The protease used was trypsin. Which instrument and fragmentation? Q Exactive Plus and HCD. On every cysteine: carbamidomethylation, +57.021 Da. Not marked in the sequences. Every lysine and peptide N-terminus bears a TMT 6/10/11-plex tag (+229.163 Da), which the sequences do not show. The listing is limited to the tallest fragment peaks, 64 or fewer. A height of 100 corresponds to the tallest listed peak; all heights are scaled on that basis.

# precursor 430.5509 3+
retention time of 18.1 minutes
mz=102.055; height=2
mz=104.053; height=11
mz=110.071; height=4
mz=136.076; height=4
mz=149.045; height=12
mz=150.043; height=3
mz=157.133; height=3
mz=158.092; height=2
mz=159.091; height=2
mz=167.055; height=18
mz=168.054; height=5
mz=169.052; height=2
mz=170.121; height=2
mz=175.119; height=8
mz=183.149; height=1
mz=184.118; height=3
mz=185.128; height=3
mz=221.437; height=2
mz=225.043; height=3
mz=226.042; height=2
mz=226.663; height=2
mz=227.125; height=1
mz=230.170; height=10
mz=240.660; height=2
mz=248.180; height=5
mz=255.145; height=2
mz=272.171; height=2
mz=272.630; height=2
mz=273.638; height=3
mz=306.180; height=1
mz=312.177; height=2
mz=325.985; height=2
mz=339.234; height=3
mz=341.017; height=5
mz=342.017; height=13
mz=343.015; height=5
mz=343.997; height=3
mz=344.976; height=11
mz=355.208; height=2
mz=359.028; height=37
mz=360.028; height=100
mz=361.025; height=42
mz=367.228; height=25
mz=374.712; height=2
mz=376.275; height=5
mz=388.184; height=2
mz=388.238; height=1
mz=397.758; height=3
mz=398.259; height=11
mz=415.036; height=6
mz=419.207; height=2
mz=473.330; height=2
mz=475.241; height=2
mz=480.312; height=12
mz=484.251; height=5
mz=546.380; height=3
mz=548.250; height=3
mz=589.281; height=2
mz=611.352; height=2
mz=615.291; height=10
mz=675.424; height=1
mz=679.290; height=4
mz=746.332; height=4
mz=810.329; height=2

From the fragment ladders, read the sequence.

The precursor appears at m/z 430.5509 with charge 3+; its neutral mass is 1288.631 Da.

y ladder from the C-terminus, baseline water + proton = 19.018:
y1 175.119: +156.101 = R
y2 272.171: +97.052 = P
y3 419.207: +147.036 = M(+15.99)
y4 548.250: +129.043 = E
y5 679.290: +131.040 = M
y6 810.329: +131.039 = M
Last y ion to whole peptide (MH+): 479.31 = a gap that fits H + L/I, after taking off the terminal +229.16 (order open)

Take a proton (1.007) as the start and read the b series from the N-terminus:
b1 367.228: +366.221 = H with the terminal +229.16
b2 480.312: +113.084 = L/I
b3 611.352: +131.040 = M

Record: peptide HIMMEM(+15.99)PR, matched; mass 1288.629 Da, calculated. Telling L from I takes more than these masses.

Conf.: 0.99
Ions assigned: {"y(1)": 175.119, "y(2)": 272.171, "y(3)": 419.207, "y(4)": 548.250, "y(5)": 679.290, "y(6)": 810.329, "b(1)": 367.228, "b(1)^2": 184.118, "b(2)": 480.312, "b(2)^2": 240.660, "b(3)": 611.352, "b(3)^2": 306.180, "y(1)-NH3": 158.092, "y(2)-NH3": 255.145, "y(3)-CH4SO": 355.208, "y(4)-CH4SO": 484.251, "y(5)-CH4SO": 615.291, "y(6)-CH4SO": 746.332, "a(1)": 339.234, "imm E": 102.055, "imm M": 104.053, "imm H": 110.071, "tag ion": 230.170}